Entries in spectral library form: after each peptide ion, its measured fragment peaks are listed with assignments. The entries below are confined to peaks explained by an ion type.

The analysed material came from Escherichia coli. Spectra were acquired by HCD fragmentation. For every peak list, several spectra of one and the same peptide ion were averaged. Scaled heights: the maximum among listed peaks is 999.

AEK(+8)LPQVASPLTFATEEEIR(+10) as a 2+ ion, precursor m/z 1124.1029
101.071 267 Q immonium
102.055 108 E immonium
120.081 150 F immonium
173.092 241 a2
185.127 493 y1
201.086 204 b2
298.210 336 y2
319.185 135 b3-H2O
325.186 560 int(PQV)
337.195 174 b3
396.223 210 int(PQVA)
422.284 119 a4
427.253 105 y3
432.268 617 b4-H2O
450.279 999 b4
556.295 161 y4
857.421 127 y7
1004.490 127 y8
1105.536 126 y9
1315.673 524 y11
1402.704 281 y12
1473.742 366 y13
1572.810 130 y14
1797.920 347 y16
How sure: 99%

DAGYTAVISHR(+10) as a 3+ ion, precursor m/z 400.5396
110.071 438 H immonium
136.075 999 Y immonium
143.118 190 int(AV-CO)
145.097 187 int(TA-CO)
155.081 42 int(TA-H2O)
159.076 862 a2
171.112 64 int(AV)
173.092 169 int(TA)
185.127 542 y1
187.071 218 b2
193.097 505 int(GY-CO)
197.103 39 int(SH-CO)
221.092 136 int(GY)
225.098 190 int(SH)
244.092 53 b3
272.159 39 int(TAV)
304.128 210 int(GYT-H2O)
322.139 74 int(GYT)
322.185 102 y2
409.217 463 y3
522.301 512 y4
621.369 296 y5
692.406 212 y6
793.453 139 y7
How sure: 99%

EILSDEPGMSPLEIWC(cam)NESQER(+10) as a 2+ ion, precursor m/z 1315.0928
101.071 153 Q immonium
102.055 160 a1
104.053 113 M immonium
155.081 455 int(PG)
159.091 131 W immonium
173.128 115 int(LS-CO)
183.112 166 int(LS-H2O)
183.149 269 int(PL-CO)
185.092 135 int(SP)
185.127 547 y1
201.123 253 int(LS)
203.066 191 int(SD)
209.092 112 int(EP-H2O)
211.144 263 int(PL)
215.139 999 a2
217.081 100 int(ES)
225.123 158 b2-H2O
227.102 158 int(EP)
243.133 730 b2
245.076 223 int(DE)
280.165 100 int(SPL-H2O)
284.124 110 int(EPG)
286.121 179 int(PGM)
298.139 260 int(LSD-H2O)
298.175 128 int(SPL)
314.098 101 int(SDE-H2O)
314.169 131 y2
316.149 228 int(LSD)
332.108 225 int(SDE)
338.206 249 b3-H2O
340.186 354 int(PLE)
356.217 110 b3
427.217 141 int(SPLE)
442.228 102 y3
445.191 154 int(LSDE)
453.270 133 int(PLEI)
529.259 451 y4
658.302 149 y5
772.344 261 y6
932.375 475 y7
1118.453 763 y8
1231.537 349 y9
1360.578 155 y10
1570.715 360 y12
1657.747 156 y13
How sure: 99%

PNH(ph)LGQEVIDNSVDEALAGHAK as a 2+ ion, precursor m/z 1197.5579
129.103 255 y1-H2O
147.113 207 y1
218.150 105 y2
337.161 100 int(AGHA)
355.208 324 y3
412.230 450 y4
483.266 481 y5
596.352 237 y6
667.388 298 y7
796.429 302 y8
911.460 999 y9
1010.523 258 y10
1097.550 207 y11
1211.600 105 y12
1326.630 206 y13
1439.706 109 y14
How sure: 99%

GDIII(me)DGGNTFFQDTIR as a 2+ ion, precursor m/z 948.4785
175.119 130 y1
227.175 44 int(II)
258.145 114 a3
286.139 999 b3
288.203 37 y2
300.155 95 int(I(me)DG)
371.228 88 a4
389.250 141 y3
399.224 367 b4
504.278 78 y4
632.336 55 y5
779.403 144 y6
926.471 85 y7
1027.520 80 y8
1141.560 81 y9
1198.583 62 y10
1255.608 336 y11
1353.611 42 y12-NH3
1370.634 578 y12
1497.733 357 y13
How sure: 99%